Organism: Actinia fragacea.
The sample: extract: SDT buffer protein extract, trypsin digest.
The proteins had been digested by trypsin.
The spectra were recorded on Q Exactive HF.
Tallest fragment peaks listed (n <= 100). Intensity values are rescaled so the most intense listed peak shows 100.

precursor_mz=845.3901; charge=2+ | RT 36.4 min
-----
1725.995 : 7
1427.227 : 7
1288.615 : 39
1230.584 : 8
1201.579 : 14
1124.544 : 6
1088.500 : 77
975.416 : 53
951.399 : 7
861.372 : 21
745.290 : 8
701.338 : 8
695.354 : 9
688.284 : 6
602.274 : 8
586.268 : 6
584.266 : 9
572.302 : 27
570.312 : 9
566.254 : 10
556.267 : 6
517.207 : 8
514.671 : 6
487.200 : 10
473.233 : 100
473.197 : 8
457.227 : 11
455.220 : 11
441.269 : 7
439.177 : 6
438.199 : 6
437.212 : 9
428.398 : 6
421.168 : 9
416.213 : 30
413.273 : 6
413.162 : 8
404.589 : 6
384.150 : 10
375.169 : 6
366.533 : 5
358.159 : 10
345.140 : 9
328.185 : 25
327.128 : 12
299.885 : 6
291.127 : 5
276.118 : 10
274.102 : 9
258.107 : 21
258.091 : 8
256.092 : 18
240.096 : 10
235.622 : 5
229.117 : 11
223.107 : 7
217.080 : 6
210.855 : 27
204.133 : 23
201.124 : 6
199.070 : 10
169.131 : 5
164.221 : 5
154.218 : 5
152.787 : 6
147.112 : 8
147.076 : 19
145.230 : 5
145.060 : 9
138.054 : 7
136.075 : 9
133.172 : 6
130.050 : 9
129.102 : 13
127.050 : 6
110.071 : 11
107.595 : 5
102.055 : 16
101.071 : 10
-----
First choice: GSEQSILNC[+57.0215]EVGPDGK, near certain, 99%
PTMs: carbamidomethylation on C9
Molecular formula: C68H112N20O28S
Theoretical neutral mass: 1688.7676 Da
Precursor mass error: -1.1 ppm
Explained intensity: 61%
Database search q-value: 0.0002
Precursor neutral mass: 1688.766 Da
Residues the ladder does not order: G1-S2, P13-D14
Annotated peaks: y5 at 473.233, y10 at 1088.500, y9 at 975.416, y12 at 1288.615, y4 at 416.213, y6 at 572.302, y2 at 204.133, y8 at 861.372, internal-EQ at 258.107, b3-H2O at 256.092, E immonium at 102.055, y11 at 1201.579, y1-H2O at 129.102, internal-GPDG at 327.128, y5-H2O at 455.220, internal-EV at 229.117, internal-SE-H2O at 199.070, internal-EQ-H2O at 240.096, b4-H2O at 384.150, Q immonium at 101.071, internal-SEQ at 345.140, b6-H2O at 584.266, b2 at 145.060, b3 at 274.102, y7 at 701.338, y1 at 147.112, internal-LNC[+57.0215]E at 517.207, b6 at 602.274, internal-SE at 217.080, internal-SI at 201.124, b2-H2O at 127.050